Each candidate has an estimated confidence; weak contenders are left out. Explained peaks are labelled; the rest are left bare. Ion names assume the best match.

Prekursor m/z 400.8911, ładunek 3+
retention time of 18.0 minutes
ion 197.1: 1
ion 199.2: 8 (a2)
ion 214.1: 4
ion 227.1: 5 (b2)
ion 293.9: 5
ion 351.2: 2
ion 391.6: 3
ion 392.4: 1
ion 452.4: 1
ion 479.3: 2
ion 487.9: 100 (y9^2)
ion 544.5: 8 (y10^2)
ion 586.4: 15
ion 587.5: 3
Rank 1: LIANAQDEAKK - probable, 90%
PTMs: none
Error: +0.4 ppm
Measured neutral mass: 1199.651 Da

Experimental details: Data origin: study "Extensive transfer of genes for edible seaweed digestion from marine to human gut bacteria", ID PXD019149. Source species: Bacteroides thetaiotaomicron. Bacteroides thetaiotaomicron strain 3731 was grown on seaweed-derived carrageenan or galactose as the sole carbon source, in triplicate. Soluble, secreted and membrane proteomes were enriched and analysed by LC-MS/MS to find proteins used in seaweed polysaccharide degradation. Sample details: strain: 3731. The digest was prepared with trypsin. The instrument in this experiment was LTQ Orbitrap Classic; ions were fragmented by CID. Expect fragment mass errors of up to 0.5 m/z.